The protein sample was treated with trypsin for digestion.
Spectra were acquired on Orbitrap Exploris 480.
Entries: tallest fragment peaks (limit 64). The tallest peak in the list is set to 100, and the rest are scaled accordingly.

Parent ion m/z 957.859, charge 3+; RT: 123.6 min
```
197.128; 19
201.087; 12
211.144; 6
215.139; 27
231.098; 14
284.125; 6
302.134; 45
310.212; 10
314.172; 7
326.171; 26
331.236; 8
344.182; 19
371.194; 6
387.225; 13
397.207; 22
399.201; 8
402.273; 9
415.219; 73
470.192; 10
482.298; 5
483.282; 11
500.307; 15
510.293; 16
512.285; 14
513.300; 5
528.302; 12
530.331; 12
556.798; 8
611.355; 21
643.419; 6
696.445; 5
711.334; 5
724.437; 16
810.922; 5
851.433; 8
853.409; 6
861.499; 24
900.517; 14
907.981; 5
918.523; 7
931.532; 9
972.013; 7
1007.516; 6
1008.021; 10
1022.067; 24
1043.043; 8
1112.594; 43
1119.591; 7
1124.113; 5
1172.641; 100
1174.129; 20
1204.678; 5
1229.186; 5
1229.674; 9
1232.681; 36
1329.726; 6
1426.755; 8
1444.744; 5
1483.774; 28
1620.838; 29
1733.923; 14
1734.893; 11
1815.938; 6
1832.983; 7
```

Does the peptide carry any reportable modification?
No, none to report.

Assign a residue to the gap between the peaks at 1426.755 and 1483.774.
The distance between the peaks is 57.019, which fits the residue mass of glycine (G), 57.021.

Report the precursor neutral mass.
Computed: 2870.555 Da. Method: (m/z − 1.00728) × 3.

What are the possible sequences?
LTEALPGFPIVLHGGSGIPDEQIQAAIK, 99%

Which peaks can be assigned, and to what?
197.128 is b2-H2O, 201.087 is internal EA, 211.144 is internal LP, 215.139 is b2, 231.098 is internal TE, 284.125 is internal TEA-H2O, 302.134 is internal TEA, 310.212 is internal PIV, 314.172 is internal EAL, 326.171 is b3-H2O, 331.236 is y3, 344.182 is b3, 371.194 is internal EQI, 387.225 is a4, 397.207 is b4-H2O, 399.201 is internal PGFP, 402.273 is y4, 415.219 is b4, 470.192 is internal PDEQ, 500.307 is a5, 510.293 is b5-H2O, 512.285 is internal PGFPI, 513.300 is y5-NH3, 528.302 is b5, 530.331 is y5, 556.798 is y10++, 611.355 is internal PGFPIV, 643.419 is y6, 711.334 is internal PDEQIQ, 810.922 is y16++, 900.517 is y8, 1022.067 is y20++, 1112.594 is y10, 1124.113 is y22++, 1172.641 is y23++, 1229.186 is y24++, 1426.755 is y14, 1483.774 is y15, 1620.838 is y16, 1733.923 is y17, 1832.983 is y18

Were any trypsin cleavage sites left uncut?
None.